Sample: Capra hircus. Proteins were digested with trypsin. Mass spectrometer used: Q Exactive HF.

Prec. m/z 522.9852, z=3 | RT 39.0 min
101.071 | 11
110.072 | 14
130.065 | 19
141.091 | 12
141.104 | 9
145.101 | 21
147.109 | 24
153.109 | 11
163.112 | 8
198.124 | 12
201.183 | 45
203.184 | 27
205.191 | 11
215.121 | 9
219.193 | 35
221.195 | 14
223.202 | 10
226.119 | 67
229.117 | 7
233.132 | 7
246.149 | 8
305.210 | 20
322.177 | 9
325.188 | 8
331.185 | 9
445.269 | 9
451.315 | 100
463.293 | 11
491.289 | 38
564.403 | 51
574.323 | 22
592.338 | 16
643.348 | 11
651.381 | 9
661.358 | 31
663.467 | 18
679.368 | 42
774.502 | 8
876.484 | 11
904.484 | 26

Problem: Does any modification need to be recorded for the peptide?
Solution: Yes, an iTRAQ 8-plex tag on the N-terminus and an iTRAQ 8-plex tag on K8.

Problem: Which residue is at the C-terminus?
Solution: The residue is lysine (K).

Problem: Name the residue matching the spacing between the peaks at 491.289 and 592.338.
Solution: Subtraction gives 101.049, which matches the residue mass of threonine (T) (101.048).

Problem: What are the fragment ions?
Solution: 451.315 = y1 | 226.119 = int PQ | 564.403 = y2 | 679.368 = b3 | 491.289 = b1 | 661.358 = b3-H2O | 904.484 = b5 | 574.323 = b2-H2O | 305.210 = intact tag | 663.467 = y3 | 592.338 = b2 | 198.124 = int PQ-CO | 876.484 = a5 | 463.293 = a1 | 101.071 = Imm-Q | 774.502 = y4-NH3

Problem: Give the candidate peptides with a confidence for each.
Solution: [+304.2054]-WTSPQVIK[+304.2054] [99%]

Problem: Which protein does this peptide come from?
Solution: Multifunctional fusion protein (ALDH4A1, A0A8C2ND28), residues 589 to 596.